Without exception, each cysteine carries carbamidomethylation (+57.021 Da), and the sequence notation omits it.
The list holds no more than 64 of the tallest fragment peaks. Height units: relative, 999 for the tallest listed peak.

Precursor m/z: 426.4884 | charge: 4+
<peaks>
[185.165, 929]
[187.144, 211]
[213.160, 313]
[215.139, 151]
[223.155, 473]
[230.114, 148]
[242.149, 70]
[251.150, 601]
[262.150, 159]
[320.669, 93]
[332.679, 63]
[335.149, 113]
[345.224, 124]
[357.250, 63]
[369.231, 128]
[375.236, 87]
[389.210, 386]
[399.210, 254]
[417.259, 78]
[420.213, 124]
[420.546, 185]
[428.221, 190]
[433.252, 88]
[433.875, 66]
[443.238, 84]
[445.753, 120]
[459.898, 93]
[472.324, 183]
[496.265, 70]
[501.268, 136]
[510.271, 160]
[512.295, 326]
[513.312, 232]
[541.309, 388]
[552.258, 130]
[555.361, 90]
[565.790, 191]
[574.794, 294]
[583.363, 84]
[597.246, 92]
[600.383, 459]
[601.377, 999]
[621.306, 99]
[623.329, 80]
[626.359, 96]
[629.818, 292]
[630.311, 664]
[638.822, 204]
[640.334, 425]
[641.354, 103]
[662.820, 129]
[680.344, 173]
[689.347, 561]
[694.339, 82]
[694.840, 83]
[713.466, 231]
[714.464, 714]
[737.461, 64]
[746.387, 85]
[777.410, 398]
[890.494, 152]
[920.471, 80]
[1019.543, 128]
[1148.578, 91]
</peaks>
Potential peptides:
- LVLTQEQ(deam)LHQLHSR (99%)
Formula: C74H123N23O23 | Calculated mass: 1701.9162 Da | From protein: Dynactin subunit 1 (DCTN1, Q14203) | Protein's organism: Homo sapiens | Precursor neutral mass: 1701.924 Da
Matched peaks: 185.165 is a2+, 187.144 is int. LT-CO, 213.160 is b2+, 215.139 is int. LT, 223.155 is int. LH-CO, 230.114 is int. TQ, 242.149 is int. QL, 251.150 is int. LH, 262.150 is y2+, 389.210 is y6++, 399.210 is y3+, 445.753 is y7++, 459.898 is y11+++, 501.268 is y8-H2O++, 510.271 is y8++, 512.295 is y4+, 565.790 is y9-H2O++, 574.794 is y9++, 623.329 is y5-NH3+, 629.818 is y10-H2O++, 630.311 is y10-NH3++, 638.822 is y10++, 680.344 is y11-H2O++, 689.347 is y11++, 777.410 is y6+, 890.494 is y7+, 1019.543 is y8+, 1148.578 is y9+

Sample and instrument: Sample: Homo sapiens. Sample conditions: run type: fraction series; material: cell lysate tryptic digest; method: 2D SCX-RP UHPLC-MS/MS, long gradients; fraction: SCX 100 mM salt step. Enzyme: trypsin. Acquired with HCD fragmentation.